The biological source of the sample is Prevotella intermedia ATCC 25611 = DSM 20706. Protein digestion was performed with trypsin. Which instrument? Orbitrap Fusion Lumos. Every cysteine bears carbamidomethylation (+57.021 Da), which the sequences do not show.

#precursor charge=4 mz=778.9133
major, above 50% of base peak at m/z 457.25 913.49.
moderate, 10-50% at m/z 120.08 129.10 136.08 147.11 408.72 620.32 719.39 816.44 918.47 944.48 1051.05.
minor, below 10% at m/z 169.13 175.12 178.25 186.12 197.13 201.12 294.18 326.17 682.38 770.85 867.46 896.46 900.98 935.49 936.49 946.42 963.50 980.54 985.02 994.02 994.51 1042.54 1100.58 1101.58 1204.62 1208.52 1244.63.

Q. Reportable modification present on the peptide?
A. Nope.

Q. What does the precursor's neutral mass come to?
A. It is 3111.624 Da, since (m/z − 1.00728) × 4 gives that value.

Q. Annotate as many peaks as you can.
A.
y9++: 457.25
y9: 913.49
y8: 816.44
b19++: 1051.05
y6: 620.32
y8++: 408.72
immonium F: 120.08
b17++: 944.48
y7: 719.39
b9: 980.54
a2: 169.13
y1: 175.12
b19-NH3++: 1042.54
b17-H2O++: 935.49
b2: 197.13
b16++: 900.98
b20++: 1100.58
y9-NH3: 896.46
b6: 682.38
VPP internal: 294.18
b18-H2O++: 985.02
IS internal: 201.12
b8: 867.46
b3: 326.17
b18++: 994.02

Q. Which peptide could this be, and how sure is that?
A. VPEDKLQGLTFDKDTISVNVPPVGAVSMR
Probability correct: 99%

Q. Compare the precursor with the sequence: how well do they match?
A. By calculation the m/z is 778.9141, which means an error of -1.1 ppm.

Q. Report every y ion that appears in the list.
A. y1, y6, y7, y8 and y9.